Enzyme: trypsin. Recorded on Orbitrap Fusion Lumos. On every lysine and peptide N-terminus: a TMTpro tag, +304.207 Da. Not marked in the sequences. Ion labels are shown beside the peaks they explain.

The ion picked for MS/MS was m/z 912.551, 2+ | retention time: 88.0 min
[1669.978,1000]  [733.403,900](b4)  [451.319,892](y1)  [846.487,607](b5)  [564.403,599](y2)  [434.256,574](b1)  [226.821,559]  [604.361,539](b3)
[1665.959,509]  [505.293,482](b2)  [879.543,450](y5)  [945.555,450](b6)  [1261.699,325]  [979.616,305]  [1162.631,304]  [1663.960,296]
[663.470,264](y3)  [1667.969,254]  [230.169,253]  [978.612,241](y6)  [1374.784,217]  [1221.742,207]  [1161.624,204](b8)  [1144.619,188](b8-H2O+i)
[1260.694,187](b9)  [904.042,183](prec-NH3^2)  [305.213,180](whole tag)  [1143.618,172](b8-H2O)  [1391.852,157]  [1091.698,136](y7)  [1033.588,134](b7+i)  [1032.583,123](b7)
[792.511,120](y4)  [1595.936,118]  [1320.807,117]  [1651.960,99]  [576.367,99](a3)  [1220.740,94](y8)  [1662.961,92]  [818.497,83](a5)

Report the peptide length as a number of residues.
11 residues.

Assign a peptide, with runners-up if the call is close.
EAVEIVSEVLK
ID confidence: 0.99

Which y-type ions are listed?
y1, y2, y3, y4, y5, y6, y7 and y8.